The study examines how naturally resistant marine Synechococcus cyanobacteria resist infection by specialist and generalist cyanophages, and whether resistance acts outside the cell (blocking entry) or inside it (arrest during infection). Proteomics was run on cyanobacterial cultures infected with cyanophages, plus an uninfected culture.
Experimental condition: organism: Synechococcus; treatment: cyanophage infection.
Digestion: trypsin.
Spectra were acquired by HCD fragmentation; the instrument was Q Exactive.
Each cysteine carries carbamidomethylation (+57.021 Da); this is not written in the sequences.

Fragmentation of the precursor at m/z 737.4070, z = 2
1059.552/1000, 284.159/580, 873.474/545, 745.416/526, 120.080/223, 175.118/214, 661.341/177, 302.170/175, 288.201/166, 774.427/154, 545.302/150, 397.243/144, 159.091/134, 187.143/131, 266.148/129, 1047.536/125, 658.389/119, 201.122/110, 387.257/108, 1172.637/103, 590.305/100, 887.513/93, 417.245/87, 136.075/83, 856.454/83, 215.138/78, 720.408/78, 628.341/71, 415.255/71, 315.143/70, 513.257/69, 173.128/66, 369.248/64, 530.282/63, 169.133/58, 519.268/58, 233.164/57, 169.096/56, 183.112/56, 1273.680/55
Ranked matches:
- LSTIWQSIQELR [99%]
Modifications: none | Monoisotopic mass: 1472.7987 Da | Bond coverage: 10 of 11 | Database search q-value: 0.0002
Matched peaks:
175.118,y1
288.201,y2
417.245,y3
545.302,y4
658.389,y5
745.416,y6
873.474,y7
1059.552,y8
530.282,y8++
1172.637,y9
1273.680,y10
201.122,b2
302.170,b3
415.255,b4
856.454,y7-NH3
628.341,y10-H2O++
183.112,b2-H2O
284.159,b3-H2O
397.243,b4-H2O
173.128,a2
387.257,a4
187.143,int. TI-CO
215.138,int. TI
315.143,int. WQ
159.091,imm. W